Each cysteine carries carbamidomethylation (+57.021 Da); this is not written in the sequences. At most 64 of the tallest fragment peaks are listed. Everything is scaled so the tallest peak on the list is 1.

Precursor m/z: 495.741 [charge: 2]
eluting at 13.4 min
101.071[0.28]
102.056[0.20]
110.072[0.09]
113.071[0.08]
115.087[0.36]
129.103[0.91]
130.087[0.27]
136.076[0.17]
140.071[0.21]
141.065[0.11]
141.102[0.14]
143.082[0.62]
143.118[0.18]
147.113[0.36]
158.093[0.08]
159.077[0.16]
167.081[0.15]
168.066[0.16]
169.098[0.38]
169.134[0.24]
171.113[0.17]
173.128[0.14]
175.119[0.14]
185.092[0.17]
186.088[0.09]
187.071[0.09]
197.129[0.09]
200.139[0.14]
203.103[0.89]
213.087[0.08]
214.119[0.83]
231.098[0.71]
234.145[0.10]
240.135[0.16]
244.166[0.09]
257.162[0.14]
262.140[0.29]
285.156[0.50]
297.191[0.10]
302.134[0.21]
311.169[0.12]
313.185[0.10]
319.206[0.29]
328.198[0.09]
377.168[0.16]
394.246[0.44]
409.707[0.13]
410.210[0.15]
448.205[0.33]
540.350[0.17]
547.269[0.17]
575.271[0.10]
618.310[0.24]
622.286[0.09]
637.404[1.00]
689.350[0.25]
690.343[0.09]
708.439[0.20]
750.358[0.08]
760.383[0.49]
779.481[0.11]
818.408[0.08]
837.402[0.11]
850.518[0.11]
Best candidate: TEAAAVADDK (prob. 0.99)
Modifications: none; Molecular formula: C40H67N11O18; Matched intensity: 42%; Bond coverage: 8 of 9; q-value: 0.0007
Annotated peaks: 102.056: imm E, 129.103: y_1-H2O, 130.087: y_1-NH3, 147.113: y_1, 203.103: a_2, 213.087: b_2-H2O, 214.119: internal AAA, 231.098: b_2, 262.140: y_2, 302.134: b_3, 313.185: internal AAAV, 377.168: y_3, 448.205: y_4, 547.269: y_5, 618.310: y_6, 689.350: y_7, 760.383: y_8

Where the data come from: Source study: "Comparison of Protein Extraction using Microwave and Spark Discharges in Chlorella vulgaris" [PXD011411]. The sample under study is from Chlorella vulgaris. The sample: material: whole cells; treatment: spark discharge; extract: pellet; time: directly processed. Digested with trypsin. Fragmentation by HCD; spectra measured on Q Exactive.